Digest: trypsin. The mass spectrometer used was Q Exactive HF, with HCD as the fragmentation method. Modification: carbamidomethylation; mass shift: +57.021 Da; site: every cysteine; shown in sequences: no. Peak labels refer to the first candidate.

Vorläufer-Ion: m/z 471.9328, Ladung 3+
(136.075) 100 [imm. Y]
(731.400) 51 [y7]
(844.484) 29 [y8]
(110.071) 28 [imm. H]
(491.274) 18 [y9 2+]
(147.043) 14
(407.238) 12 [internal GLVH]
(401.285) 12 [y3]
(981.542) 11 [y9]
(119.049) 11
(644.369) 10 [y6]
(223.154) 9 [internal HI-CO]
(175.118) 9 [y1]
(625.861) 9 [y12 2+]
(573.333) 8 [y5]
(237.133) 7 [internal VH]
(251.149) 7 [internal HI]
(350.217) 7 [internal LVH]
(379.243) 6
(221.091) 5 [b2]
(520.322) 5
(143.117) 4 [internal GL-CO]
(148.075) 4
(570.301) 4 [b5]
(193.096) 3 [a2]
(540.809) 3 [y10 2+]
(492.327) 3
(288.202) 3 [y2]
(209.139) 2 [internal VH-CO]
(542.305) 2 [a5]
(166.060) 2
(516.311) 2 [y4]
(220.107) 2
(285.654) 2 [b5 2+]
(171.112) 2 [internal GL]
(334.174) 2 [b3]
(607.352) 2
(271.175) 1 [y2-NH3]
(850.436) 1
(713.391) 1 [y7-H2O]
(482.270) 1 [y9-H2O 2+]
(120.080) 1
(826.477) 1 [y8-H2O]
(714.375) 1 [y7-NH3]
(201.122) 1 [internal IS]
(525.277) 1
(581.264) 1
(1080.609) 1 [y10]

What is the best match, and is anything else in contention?
YGLVHISAGDLLR (99%)

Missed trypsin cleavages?
None were missed.

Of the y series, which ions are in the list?
y1, y2, y3, y4, y5, y6, y7, y8, y9, y10 and y12.

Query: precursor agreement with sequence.
-0.7 ppm, based on a calculated m/z of 471.9331.

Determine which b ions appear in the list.
b2, b3 and b5.